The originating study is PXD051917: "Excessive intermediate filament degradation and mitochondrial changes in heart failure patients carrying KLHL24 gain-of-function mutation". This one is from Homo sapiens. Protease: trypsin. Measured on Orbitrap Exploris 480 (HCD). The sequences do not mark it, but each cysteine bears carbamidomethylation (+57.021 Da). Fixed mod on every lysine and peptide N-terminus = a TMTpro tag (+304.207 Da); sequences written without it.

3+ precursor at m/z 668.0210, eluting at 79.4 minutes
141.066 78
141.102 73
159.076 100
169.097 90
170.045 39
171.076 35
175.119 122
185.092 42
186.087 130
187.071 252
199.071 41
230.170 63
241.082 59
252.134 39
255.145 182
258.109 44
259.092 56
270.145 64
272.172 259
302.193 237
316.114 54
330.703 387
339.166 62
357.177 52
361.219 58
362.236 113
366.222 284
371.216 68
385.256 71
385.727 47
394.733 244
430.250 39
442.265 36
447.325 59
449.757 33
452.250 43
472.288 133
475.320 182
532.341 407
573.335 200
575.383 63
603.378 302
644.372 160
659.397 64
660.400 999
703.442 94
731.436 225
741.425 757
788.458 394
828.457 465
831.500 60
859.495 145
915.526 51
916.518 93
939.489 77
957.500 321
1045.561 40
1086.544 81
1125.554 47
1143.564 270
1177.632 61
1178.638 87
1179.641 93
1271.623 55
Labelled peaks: 141.10 is internal PA-28, 159.08 is internal GE-28, 169.10 is internal PA, 175.12 is y1, 185.09 is internal SP, 186.09 is internal GAG, 187.07 is internal GE, 241.08 is internal EE-18, 252.13 is internal PAT-18, 255.15 is y2-17, 258.11 is internal AGE, 259.09 is internal EE, 270.15 is internal PAT, 272.17 is y2, 316.11 is internal GEE, 357.18 is internal SPAT, 362.24 is b1, 371.22 is y7^2, 385.26 is y3, 447.33 is a2, 472.29 is y4, 475.32 is b2, 532.34 is b3, 573.34 is y5, 575.38 is a4, 603.38 is b4, 644.37 is y6, 660.40 is b5, 703.44 is a6, 731.44 is b6, 741.43 is y7, 788.46 is b7, 828.46 is y8, 831.50 is a8, 859.50 is b8, 916.52 is b9, 939.49 is y9-18, 957.50 is y9, 1045.56 is b10, 1086.54 is y10, 1125.55 is y11-18, 1143.56 is y11, 1271.62 is y13
ID: GLGAGAGAGEESPATSLPR
ID confidence: 99%
Mods: only the fixed ones
Elemental formula: C78[13C]7H141N23[15N]2O30
Monoisotopic mass: 2001.0452 Da
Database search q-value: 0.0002
Order taken from the database: none